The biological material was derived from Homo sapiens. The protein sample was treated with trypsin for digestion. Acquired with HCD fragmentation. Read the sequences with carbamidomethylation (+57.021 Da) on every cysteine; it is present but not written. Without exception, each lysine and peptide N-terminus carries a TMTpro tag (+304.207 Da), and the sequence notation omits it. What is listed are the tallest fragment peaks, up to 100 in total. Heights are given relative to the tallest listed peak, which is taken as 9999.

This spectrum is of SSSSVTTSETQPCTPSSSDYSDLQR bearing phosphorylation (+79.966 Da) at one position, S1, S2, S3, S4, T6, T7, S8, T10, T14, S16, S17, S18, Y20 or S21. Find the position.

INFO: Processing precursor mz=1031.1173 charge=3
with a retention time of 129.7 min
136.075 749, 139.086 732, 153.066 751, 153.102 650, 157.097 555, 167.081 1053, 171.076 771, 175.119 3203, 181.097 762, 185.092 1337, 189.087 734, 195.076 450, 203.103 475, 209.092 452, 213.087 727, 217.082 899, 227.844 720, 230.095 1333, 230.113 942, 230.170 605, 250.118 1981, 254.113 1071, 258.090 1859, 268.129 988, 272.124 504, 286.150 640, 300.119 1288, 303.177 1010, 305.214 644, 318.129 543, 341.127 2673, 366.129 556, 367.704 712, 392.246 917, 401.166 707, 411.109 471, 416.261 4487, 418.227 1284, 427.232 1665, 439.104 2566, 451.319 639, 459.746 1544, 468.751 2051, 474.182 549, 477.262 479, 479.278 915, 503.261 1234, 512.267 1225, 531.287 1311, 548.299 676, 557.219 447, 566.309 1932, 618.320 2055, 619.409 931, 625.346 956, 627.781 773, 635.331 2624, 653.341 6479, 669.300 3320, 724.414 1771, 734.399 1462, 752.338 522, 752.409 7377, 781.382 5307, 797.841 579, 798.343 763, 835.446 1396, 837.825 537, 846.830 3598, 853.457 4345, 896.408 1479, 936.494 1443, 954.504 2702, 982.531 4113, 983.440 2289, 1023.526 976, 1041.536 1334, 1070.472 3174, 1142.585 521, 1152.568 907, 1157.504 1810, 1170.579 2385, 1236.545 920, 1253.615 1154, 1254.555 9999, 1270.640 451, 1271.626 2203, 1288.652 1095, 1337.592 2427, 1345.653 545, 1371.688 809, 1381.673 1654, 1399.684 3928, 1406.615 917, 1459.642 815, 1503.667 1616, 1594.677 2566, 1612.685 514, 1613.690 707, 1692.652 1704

Fits T14, not S16: y11(2+) at 627.781, y10 at 1157.504 and y11 at 1254.555. The assignment to T14 agrees with y9 at 1070.472, y10 at 1157.504 and y11 at 1254.555, while the assignment to S17 does not. The site that agrees with y14(2+) at 846.830, b10 at 1271.626 and b11 at 1399.684 is T14 and not T10. Answer: T14 (SSSSVTTSETQPCT(+79.97)PSSSDYSDLQR).

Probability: 99%
Labelled peaks:
- 175.12: y1
- 303.18: y2
- 416.26: y3
- 531.29: y4
- 618.32: y5
- 781.38: y6
- 896.41: y7
- 983.44: y8
- 1070.47: y9
- 1157.50: y10
- 1254.56: y11
- 627.78: y11(2+)
- 1692.65: y14
- 846.83: y14(2+)
- 392.25: b1
- 479.28: b2
- 566.31: b3
- 653.34: b4
- 752.41: b5
- 853.46: b6
- 954.50: b7
- 1041.54: b8
- 1170.58: b9
- 1271.63: b10
- 1399.68: b11
- 286.15: y2-17
- 1236.55: y11-18
- 1337.59: y12-98
- 669.30: y12-98(2+)
- 1594.68: y14-98
- 797.84: y14-98(2+)
- 837.83: y14-18(2+)
- 548.30: b3-18
- 635.33: b4-18
- 734.40: b5-18
- 835.45: b6-18
- 936.49: b7-18
- 1023.53: b8-18
- 1152.57: b9-18
- 1253.62: b10-18
- 1381.67: b11-18
- 625.35: a4
- 724.41: a5
- 1142.59: a9
- 1371.69: a11
- 157.10: internal-PS-28
- 167.08: internal-PS-18
- 171.08: internal-TS-18
- 185.09: internal-PS
- 189.09: internal-TS
- 203.10: internal-TT
- 217.08: internal-SE
- 230.10: internal-PC-28
- 230.11: internal-TQ
- 254.11: internal-PSS-18
- 258.09: internal-PC
- 272.12: internal-PSS
- 300.12: internal-TSE-18
- 318.13: internal-TSE
- 366.13: internal-SDY
- 439.10: internal-PCT(+79.97)
- 474.18: internal-PSSSD
- 136.08: Imm-Y
- 305.21: whole tag
- 798.34: y14-98(2+) M+1